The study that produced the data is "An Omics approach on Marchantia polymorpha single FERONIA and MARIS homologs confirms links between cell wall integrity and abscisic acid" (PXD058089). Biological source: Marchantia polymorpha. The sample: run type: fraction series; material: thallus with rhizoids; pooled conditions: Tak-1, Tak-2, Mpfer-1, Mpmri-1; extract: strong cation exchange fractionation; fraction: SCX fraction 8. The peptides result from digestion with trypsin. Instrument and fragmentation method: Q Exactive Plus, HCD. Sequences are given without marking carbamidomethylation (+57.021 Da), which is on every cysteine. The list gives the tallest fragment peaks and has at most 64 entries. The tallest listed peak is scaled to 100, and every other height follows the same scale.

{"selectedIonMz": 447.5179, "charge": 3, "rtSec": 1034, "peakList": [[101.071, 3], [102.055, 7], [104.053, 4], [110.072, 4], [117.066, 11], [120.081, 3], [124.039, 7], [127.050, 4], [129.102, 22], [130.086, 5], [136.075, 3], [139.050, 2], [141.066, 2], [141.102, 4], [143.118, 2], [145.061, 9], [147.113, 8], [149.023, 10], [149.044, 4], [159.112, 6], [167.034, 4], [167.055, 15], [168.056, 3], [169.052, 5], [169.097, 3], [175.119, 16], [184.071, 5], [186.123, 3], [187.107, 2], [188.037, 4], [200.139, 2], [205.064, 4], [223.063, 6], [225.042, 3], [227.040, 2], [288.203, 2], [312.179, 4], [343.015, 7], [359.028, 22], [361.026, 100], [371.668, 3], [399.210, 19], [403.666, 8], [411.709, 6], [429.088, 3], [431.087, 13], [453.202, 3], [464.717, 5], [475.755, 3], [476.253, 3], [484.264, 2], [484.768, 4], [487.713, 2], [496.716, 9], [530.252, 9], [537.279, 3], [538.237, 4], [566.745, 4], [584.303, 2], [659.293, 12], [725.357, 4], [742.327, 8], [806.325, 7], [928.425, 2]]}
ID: GSGM[+15.9949]SVM[+15.9949]EMSHR
Confidence: 0.99
Modified residues: oxidation on M4 and oxidation on M7 | Calculated mass: 1339.5319 Da | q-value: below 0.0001
Fragment matches: y1 at 175.119, y2 at 312.179, y3 at 399.210, y4 at 530.252, y5 at 659.293, y6 at 806.325, y6(2+) at 403.666, y7(2+) at 453.202, y8(2+) at 496.716, b2 at 145.061, y6-CH4SO at 742.327, y6-CH4SO(2+) at 371.668, y8-CH4SO at 928.425, y8-CH4SO(2+) at 464.717, y8-H2O(2+) at 487.713, b2-H2O at 127.050, b3-H2O at 184.071, a2 at 117.066, imm(E) at 102.055, imm(M) at 104.053, imm(H) at 110.072